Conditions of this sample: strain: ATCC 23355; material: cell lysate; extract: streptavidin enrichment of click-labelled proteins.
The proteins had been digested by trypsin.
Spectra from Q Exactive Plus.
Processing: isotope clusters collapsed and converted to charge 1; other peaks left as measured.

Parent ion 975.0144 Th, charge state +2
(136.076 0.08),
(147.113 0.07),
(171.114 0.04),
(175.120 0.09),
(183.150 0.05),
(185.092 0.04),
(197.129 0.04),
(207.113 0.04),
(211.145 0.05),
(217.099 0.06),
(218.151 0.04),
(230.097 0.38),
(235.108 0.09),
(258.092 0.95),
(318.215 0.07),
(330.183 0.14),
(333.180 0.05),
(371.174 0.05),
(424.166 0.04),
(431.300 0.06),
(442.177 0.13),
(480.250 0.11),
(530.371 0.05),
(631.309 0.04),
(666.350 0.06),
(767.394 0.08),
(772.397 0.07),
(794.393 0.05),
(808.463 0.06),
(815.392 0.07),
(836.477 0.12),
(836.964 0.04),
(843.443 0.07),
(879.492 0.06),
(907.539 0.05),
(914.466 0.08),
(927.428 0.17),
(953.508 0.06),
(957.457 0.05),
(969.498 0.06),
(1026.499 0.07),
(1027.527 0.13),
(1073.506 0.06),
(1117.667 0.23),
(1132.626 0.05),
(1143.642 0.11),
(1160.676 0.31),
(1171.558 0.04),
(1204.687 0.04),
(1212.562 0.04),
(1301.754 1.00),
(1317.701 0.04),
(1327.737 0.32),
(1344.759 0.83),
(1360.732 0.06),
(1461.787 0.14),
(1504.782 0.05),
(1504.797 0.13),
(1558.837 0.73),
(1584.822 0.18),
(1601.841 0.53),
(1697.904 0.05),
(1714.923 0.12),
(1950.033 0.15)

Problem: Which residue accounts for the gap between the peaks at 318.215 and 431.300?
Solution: Between the peaks lies a gap of 113.085, matching leucine or isoleucine (L/I), for which the residue mass is 113.084.

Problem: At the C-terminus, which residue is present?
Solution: K, that is, lysine.

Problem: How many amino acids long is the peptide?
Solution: Number of residues: 17.

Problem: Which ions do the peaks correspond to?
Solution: {"136.076": "imm(Y)", "147.113": "y1", "207.113": "a2", "217.099": "b2-H2O", "235.108": "b2", "318.215": "y2", "330.183": "b3-H2O", "371.174": "int(LPC[Carbamidomethyl])", "431.300": "y3", "442.177": "int(PC[Carbamidomethyl]PS)", "530.371": "y4", "631.309": "int(PLAAYD)", "808.463": "y6", "879.492": "y7", "1143.642": "y10-NH3", "1160.676": "y10", "1327.737": "y12-NH3", "1344.759": "y12", "1504.782": "y13", "1584.822": "y14-NH3", "1601.841": "y14", "1697.904": "y15-NH3", "1714.923": "y15"}

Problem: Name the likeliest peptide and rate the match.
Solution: {"FSLPC[Carbamidomethyl]PSPLAAYDVLK[Carbamyl]K": "90%"}

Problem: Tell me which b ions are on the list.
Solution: b2.

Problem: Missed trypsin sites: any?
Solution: It has none.

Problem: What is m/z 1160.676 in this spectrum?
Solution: m/z: 1160.676 | Ion: y10 | Description: the last 10 residues (PLAAYDVLKK), charge 1+

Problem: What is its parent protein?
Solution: Anthranilate synthase component 1 (trpE, A0A144SM94), residues 270 to 286; it is shared, with other genes numbering 6.